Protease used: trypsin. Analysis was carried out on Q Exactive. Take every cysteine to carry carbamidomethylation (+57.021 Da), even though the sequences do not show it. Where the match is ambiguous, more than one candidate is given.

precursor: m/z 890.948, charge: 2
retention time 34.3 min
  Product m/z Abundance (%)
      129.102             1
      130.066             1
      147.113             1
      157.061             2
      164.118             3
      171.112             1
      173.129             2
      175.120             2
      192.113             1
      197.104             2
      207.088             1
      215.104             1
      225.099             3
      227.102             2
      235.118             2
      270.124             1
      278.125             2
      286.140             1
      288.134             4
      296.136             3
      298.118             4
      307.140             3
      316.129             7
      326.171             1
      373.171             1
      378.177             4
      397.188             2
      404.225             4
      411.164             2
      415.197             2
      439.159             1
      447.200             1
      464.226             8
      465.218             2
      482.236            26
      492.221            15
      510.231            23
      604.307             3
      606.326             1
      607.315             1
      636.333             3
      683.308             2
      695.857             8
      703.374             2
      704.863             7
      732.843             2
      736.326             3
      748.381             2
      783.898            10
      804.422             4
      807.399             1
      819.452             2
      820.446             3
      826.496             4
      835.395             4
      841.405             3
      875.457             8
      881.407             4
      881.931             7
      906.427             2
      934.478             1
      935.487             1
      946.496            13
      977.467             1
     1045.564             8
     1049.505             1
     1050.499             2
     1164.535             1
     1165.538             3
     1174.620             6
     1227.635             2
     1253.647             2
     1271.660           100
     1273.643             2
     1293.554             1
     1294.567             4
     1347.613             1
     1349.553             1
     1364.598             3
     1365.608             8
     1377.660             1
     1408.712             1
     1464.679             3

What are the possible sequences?
1) VDASHPEVAATVAEATGR - 0.99

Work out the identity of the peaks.
y13 = 1271.660 | a5 = 482.236 | b5 = 510.231 | b5-H2O = 492.221 | y10 = 946.496 | y16^2 = 783.898 | y14-H2O^2 = 695.857 | y11 = 1045.564 | y9 = 875.457 | y14^2 = 704.863 | y4 = 404.225 | y8 = 804.422 | b8 = 835.395 | ASH internal = 296.136 | b7 = 736.326 | y6 = 604.307 | y13^2 = 636.333 | y17^2 = 841.405 | SH internal = 225.099 | DASH internal = 411.164 | y1 = 175.120 | b9 = 906.427 | y13-H2O = 1253.647 | y15^2 = 748.381 | HP internal = 235.118 | y7 = 703.374 | ASH-H2O internal = 278.125 | PE internal = 227.102 | SH-CO internal = 197.104 | y14 = 1408.712 | PEV internal = 326.171 | a8 = 807.399 | SH-H2O internal = 207.088 | b14 = 1377.660 | b3 = 286.140 | b4 = 373.171 | b10 = 977.467 | VA internal = 171.112 | b2 = 215.104

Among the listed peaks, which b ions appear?
b2, b3, b4, b5, b7, b8, b9, b10 and b14.

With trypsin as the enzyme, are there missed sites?
There are none.

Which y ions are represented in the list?
y1, y4, y6, y7, y8, y9, y10, y11, y13, y14, y15, y16 and y17.

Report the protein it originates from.
succinate dehydrogenase (sdhA, Q0RE27), residues 476 to 493.